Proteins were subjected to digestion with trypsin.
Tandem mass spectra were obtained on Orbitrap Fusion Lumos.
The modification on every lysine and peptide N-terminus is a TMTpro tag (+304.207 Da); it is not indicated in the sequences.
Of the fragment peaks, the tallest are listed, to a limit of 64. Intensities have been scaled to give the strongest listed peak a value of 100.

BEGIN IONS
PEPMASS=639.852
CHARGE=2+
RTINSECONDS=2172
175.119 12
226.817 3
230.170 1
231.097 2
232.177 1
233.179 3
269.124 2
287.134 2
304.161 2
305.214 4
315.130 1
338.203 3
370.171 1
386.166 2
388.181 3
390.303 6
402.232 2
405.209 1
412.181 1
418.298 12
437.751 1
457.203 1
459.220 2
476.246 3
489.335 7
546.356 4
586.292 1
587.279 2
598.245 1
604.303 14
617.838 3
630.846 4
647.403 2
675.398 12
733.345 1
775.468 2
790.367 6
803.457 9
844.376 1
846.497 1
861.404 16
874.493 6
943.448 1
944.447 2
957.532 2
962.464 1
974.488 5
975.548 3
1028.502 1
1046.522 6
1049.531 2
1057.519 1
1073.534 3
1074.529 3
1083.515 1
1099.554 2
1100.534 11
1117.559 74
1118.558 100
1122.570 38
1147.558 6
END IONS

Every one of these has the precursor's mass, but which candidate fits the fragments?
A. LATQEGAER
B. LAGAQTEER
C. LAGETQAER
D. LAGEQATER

D.

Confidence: 0.99
Peaks accounted for: 175.119 y1, 304.161 y2, 405.209 y3, 476.246 y4, 604.303 y5, 733.345 y6, 790.367 y7, 861.404 y8, 418.298 b1, 489.335 b2, 546.356 b3, 675.398 b4, 803.457 b5, 874.493 b6, 975.548 b7, 287.134 y2-17, 388.181 y3-17, 459.220 y4-17, 586.292 y5-18, 587.279 y5-17, 844.376 y8-17, 957.532 b7-18, 390.303 a1, 647.403 a4, 846.497 a6, 630.846 precursor-18^2+, 315.130 int(GEQ), 386.166 int(AGEQ), 305.214 whole tag